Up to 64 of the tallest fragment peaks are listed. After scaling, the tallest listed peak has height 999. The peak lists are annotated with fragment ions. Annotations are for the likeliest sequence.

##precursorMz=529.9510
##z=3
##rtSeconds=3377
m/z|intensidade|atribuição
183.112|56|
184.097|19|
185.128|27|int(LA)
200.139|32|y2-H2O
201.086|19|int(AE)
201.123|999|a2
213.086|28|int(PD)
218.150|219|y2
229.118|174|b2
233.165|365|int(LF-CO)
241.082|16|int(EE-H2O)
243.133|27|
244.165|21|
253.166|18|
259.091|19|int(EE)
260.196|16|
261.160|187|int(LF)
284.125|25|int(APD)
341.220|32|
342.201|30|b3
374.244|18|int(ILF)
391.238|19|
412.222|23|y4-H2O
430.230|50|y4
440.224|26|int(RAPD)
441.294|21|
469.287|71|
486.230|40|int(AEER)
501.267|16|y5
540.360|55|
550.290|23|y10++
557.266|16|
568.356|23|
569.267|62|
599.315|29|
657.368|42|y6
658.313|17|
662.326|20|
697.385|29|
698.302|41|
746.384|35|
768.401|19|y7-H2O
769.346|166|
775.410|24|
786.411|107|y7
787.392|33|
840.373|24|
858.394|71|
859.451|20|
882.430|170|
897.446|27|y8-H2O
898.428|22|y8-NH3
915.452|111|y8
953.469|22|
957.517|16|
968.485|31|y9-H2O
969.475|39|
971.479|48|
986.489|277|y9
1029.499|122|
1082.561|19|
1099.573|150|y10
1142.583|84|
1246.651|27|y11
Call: DILFLAEERAPDAK - secure, 99%
Monoisotopic mass: 1586.8304 Da
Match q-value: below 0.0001
From protein: Cytoplasmic dynein 2 heavy chain 1 (LMXM_33_4160, E9B5L1)
Precursor neutral mass: 1586.831 Da
Order not fixed by the main ion series: D1-I2, P11-D12, A13-K14

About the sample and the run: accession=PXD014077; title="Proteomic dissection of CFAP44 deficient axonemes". Sample from Leishmania mexicana MHOM/GT/2001/U1103. Sample conditions: strain: MHOM/GT/2001/U1103 Cas9 T7; material: flagellar skeletons (axonemes) of promastigotes; genotype: parental (Cas9 T7); extract: detergent- and salt-insoluble flagellar skeleton fraction. Enzymatic digestion was performed using trypsin. Instrument: Q Exactive, HCD.